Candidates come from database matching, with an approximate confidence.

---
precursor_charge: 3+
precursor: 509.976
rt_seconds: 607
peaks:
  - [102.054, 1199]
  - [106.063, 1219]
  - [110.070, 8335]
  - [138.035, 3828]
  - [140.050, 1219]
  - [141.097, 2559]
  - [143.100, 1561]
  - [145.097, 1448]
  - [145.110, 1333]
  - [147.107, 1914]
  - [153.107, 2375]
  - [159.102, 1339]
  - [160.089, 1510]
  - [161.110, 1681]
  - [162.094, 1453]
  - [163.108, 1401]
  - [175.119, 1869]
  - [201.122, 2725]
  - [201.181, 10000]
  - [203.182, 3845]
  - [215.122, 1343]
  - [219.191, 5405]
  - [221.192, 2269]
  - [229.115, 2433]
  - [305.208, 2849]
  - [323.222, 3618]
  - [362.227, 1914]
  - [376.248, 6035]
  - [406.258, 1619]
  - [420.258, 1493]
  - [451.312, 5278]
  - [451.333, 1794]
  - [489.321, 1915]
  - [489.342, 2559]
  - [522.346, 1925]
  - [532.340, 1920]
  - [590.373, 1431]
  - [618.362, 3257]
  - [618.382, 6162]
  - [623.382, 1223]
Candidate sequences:
1. [iTRAQ8plex]-AIEVTSTAK[iTRAQ8plex] - 95%
Formula: C53[13C]14H118N16[15N]2O21
Calculated monoisotopic mass: 1526.9129 Da
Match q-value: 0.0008
Order not shown by the fragments: V4-T7
Fragment matches:
451.312	y1+
522.346	y2+
376.248	b1+
489.342	b2+
618.382	b3+
590.373	a3+
102.054	imm. E

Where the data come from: The sample was taken from Arachis hypogaea. Conditions of this sample: run type: fraction series; material: shell; extract: high-pH reversed-phase peptide fraction; itraq channels: mixed treatment conditions. The peptides result from digestion with trypsin. MS/MS acquired on TripleTOF 5600.